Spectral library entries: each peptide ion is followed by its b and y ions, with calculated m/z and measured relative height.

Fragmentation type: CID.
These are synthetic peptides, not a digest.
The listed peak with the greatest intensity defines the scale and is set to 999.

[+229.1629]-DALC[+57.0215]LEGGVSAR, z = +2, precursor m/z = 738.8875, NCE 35
246.16 → 30 <y2>
273.65 → 110 <y6++>
333.19 → 30 <y3>
345.20 → 639 <b1>
416.23 → 450 <b2>
432.26 → 40 <y4>
489.28 → 110 <y5>
529.32 → 450 <b3>
531.27 → 20 <y10++>
546.30 → 989 <y6>
566.79 → 20 <y11++>
675.34 → 430 <y7>
689.35 → 629 <b4>
788.43 → 270 <y8>
802.43 → 370 <b5>
931.48 → 999 <b6>
948.46 → 500 <y9>
988.50 → 160 <b7>
1045.52 → 250 <b8>
1061.54 → 300 <y10>
1132.58 → 869 <y11>
1144.59 → 210 <b9>
1231.62 → 120 <b10>
1302.66 → 130 <b11>

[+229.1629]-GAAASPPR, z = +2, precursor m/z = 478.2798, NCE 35
175.12 → 210 <y1>
264.15 → 20 <y5++>
272.17 → 40 <y2>
287.19 → 90 <b1>
335.19 → 40 <y7++>
358.23 → 130 <b2>
369.22 → 240 <y3>
429.27 → 260 <b3>
456.26 → 290 <y4>
500.30 → 320 <b4>
527.29 → 90 <y5>
587.34 → 999 <b5>
598.33 → 150 <y6>
669.37 → 90 <y7>
684.39 → 40 <b6>
781.44 → 150 <b7>

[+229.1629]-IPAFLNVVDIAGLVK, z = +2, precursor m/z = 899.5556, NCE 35
343.25 → 320 <b1>
416.29 → 60 <y4>
457.29 → 10 <y9++>
487.32 → 70 <y5>
511.34 → 60 <b3>
514.31 → 40 <y10++>
570.85 → 20 <y11++>
600.41 → 220 <y6>
658.41 → 130 <b4>
715.43 → 70 <y7>
728.43 → 90 <y14++>
771.50 → 80 <b5>
814.50 → 170 <y8>
885.54 → 180 <b6>
913.57 → 30 <y9>
984.61 → 140 <b7>
1027.61 → 40 <y10>
1083.68 → 110 <b8>
1140.70 → 50 <y11>
1198.70 → 370 <b9>
1287.77 → 40 <y12>
1311.79 → 80 <b10>
1382.82 → 110 <b11>
1439.85 → 80 <b12>
1455.86 → 999 <y14>
1552.93 → 90 <b13>
1652.00 → 10 <b14>

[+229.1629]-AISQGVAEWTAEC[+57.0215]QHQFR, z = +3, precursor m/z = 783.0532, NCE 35
301.21 → 67 <b1>
322.19 → 178 <y2>
414.29 → 133 <b2>
438.20 → 111 <y6++>
450.25 → 244 <y3>
501.32 → 111 <b3>
502.72 → 44 <y7++>
538.24 → 155 <y8++>
587.30 → 511 <y4>
588.76 → 222 <y9++>
629.38 → 133 <b4>
681.80 → 266 <y10++>
686.40 → 733 <b5>
715.36 → 222 <y5>
746.33 → 444 <y11++>
785.47 → 155 <b6>
856.51 → 377 <b7>
859.89 → 44 <y14++>
875.39 → 422 <y6>
949.46 → 289 <b15++>
967.43 → 44 <y16++>
985.55 → 999 <b8>
1004.44 → 488 <y7>
1013.49 → 333 <b16++>
1023.98 → 111 <y17++>
1075.47 → 533 <y8>
1087.02 → 289 <b17++>
1171.63 → 111 <b9>
1176.52 → 466 <y9>
1272.68 → 67 <b10>
1343.72 → 44 <b11>
1362.60 → 111 <y10>
1472.76 → 44 <b12>
1491.64 → 44 <y11>
1760.85 → 44 <b14>

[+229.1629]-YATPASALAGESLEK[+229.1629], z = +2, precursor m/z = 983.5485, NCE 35
376.28 → 295 <y1>
393.23 → 227 <b1>
464.27 → 307 <b2>
505.32 → 114 <y2>
565.32 → 556 <b3>
618.40 → 102 <y3>
662.37 → 23 <b4>
701.39 → 23 <y12++>
705.43 → 431 <y4>
733.41 → 102 <b5>
820.44 → 148 <b6>
834.48 → 79 <y5>
891.50 → 534 <y6>
962.54 → 999 <y7>
1004.56 → 170 <b8>
1075.62 → 352 <y8>
1132.62 → 57 <b10>
1146.66 → 136 <y9>
1233.69 → 136 <y10>
1261.66 → 182 <b11>
1304.73 → 91 <y11>
1348.69 → 57 <b12>
1401.78 → 954 <y12>
1461.78 → 34 <b13>
1502.83 → 204 <y13>
1573.86 → 193 <y14>
1590.82 → 182 <b14>